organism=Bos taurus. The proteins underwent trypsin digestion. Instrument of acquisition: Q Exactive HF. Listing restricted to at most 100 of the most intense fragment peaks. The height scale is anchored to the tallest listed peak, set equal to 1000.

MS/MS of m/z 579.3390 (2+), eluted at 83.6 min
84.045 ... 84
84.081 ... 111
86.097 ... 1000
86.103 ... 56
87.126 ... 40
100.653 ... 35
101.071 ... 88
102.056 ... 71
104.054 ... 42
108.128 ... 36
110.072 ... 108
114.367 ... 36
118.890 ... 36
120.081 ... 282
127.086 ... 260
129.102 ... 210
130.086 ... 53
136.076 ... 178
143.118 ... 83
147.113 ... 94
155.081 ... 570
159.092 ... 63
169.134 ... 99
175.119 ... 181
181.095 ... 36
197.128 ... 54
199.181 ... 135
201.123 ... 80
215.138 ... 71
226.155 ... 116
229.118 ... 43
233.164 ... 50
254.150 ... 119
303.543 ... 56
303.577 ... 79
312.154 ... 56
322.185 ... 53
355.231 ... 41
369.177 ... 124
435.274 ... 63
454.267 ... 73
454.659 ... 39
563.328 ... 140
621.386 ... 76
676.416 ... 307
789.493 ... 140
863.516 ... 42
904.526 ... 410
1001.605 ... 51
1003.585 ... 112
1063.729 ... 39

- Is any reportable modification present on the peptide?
  None.

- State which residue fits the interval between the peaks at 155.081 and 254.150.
  For a gap of 99.069, the match is valine (V), with residue mass 99.068.

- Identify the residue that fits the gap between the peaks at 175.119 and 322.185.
  The match is phenylalanine (F): gap 147.066, residue mass 147.068.

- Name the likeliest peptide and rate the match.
  GPVDILQIFR, 99%

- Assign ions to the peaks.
  175.119 y1, 322.185 y2, 435.274 y3, 563.328 y4, 676.416 y5, 789.493 y6, 904.526 y7, 1003.585 y8, 155.081 b2, 254.150 b3, 369.177 b4, 127.086 a2, 226.155 a3, 169.134 internal-PV-CO, 197.128 internal-PV, 201.123 internal-DI-CO, 229.118 internal-DI, 312.154 internal-PVD, 355.231 internal-ILQ, 84.045 Q-NH3 immonium, 86.097 L/I immonium, 101.071 Q immonium, 120.081 F immonium